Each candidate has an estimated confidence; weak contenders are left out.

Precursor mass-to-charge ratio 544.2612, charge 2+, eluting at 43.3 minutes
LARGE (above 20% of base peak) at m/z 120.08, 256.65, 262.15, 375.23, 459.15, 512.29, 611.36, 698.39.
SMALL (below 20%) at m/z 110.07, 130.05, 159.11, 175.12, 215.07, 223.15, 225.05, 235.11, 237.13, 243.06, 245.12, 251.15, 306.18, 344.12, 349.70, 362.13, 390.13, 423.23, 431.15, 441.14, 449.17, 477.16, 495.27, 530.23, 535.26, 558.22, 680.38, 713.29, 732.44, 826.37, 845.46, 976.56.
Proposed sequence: ESMEVHLSR
Estimated confidence: 0.75
Runners-up: anything else (prob. 0.25)
Neutral mass: 1086.508 Da
Labelled peaks:
- 110.07: imm(H)
- 175.12: y_1
- 223.15: internal-HL-CO
- 237.13: internal-VH
- 245.12: y_2-NH3
- 251.15: internal-HL
- 256.65: y_4++
- 262.15: y_2
- 306.18: y_5++
- 375.23: y_3
- 449.17: a_4
- 459.15: b_4-H2O
- 477.16: b_4
- 495.27: y_4-NH3
- 512.29: y_4
- 535.26: parent-H2O++
- 558.22: b_5-H2O
- 611.36: y_5
- 713.29: b_6
- 826.37: b_7

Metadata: The sample was obtained from Homo sapiens. The sample: strain: HEK293T; material: cells; treatment: bait: NME4. The peptides result from digestion with trypsin. MS instrument: Q Exactive HF | fragmentation: HCD.